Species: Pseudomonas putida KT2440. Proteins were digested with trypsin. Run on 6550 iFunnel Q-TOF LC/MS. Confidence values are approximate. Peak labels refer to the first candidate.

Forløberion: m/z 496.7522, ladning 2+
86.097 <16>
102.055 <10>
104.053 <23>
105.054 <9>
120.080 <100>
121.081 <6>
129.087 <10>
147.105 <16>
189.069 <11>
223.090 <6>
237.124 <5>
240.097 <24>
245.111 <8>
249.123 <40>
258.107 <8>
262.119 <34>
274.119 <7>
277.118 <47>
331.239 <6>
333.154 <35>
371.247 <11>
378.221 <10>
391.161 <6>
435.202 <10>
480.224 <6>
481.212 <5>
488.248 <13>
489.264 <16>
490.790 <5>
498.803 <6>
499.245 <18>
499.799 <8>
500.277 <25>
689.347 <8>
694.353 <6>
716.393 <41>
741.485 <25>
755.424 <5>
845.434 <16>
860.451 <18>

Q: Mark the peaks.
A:
y4	489.26
y6 +NL	716.39
y7 +E	845.43
b2 +FE	277.12
b3 +N	391.16
y2-NH3	245.11
a2	249.12
precursor-NH3²⁺	488.25
imm. L/I	86.10
imm. E	102.06
imm. F	120.08

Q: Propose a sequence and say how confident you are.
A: FENLNLDK (prob. 98%)

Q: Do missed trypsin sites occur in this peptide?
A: Missed sites: 0.

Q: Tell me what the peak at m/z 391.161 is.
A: m/z 391.161 represents b3, namely the first 3 residues (FEN), charge 1+.

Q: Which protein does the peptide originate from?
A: Surface adhesion protein (PP_0168, Q88RG2), residues 1369 to 1376.

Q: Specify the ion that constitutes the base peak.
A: The ion observed at m/z 120.080 is imm. F. It represents the immonium ion of phenylalanine.